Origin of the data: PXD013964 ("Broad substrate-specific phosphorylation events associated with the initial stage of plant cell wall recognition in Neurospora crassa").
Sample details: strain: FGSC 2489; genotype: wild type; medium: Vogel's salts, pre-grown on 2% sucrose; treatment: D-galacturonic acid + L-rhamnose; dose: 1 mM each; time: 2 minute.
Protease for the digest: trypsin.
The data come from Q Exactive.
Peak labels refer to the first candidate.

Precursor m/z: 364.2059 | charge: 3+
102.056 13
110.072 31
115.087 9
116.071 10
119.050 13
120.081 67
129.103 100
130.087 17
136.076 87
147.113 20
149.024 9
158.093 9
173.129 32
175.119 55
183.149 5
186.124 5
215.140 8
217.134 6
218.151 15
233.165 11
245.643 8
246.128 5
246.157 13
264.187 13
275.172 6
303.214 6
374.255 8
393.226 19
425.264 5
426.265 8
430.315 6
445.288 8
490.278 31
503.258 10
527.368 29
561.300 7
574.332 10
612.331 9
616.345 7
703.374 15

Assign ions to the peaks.
175.119: y1
246.157: y2
393.226: y3
490.278: y4
245.643: y4^2+
129.103: b2^2+
158.093: y1-NH3
120.081: imm(F)

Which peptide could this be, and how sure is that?
KKTQDPFAR [98%]

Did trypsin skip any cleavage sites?
2, namely after K1 and K2.

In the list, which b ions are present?
b2.

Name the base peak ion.
The annotation at m/z 129.103 is b2^2+, which stands for the first 2 residues (KK), charge 2+.

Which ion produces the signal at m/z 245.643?
m/z 245.643 is y4^2+: the last 4 residues (PFAR), charge 2+.